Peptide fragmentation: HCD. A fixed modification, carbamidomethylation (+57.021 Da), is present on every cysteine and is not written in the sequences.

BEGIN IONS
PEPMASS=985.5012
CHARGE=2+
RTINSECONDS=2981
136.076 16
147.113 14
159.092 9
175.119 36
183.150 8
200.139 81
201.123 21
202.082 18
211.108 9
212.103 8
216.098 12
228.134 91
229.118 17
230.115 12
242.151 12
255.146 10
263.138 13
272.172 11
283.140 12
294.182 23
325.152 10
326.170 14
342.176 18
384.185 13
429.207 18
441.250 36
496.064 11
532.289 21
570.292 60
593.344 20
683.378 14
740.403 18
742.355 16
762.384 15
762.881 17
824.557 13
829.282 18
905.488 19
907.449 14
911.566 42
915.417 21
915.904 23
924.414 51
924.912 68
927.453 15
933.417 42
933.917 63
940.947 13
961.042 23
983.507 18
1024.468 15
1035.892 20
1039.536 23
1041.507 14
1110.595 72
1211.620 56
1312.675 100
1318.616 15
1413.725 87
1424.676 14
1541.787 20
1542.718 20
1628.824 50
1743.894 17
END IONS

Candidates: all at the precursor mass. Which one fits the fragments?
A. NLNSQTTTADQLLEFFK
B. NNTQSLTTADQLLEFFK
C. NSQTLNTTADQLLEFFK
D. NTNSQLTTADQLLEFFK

The answer is A. Matched b and y ions stand at 15 for A, 9 for B, 10 for C and 10 for D.

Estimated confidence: very strong, 99%
Annotation: 147.113 y1 +K; 294.182 y2 +F; 441.250 y3 +F; 570.292 y4 +E; 683.378 y5 +L; 1039.536 y8 +DQL; 1110.595 y9 +A; 1211.620 y10 +T; 1312.675 y11 +T; 1413.725 y12 +T; 1541.787 y13 +Q; 1628.824 y14 +S; 228.134 b2 +NL; 342.176 b3 +N; 429.207 b4 +S; 762.384 y13-H2O^2; 762.881 y13-NH3^2; 211.108 b2-NH3; 325.152 b3-NH3; 200.139 a2; 202.082 internal NS; 212.103 internal QT-H2O; 216.098 internal SQ; 230.115 internal QT; 242.151 internal QL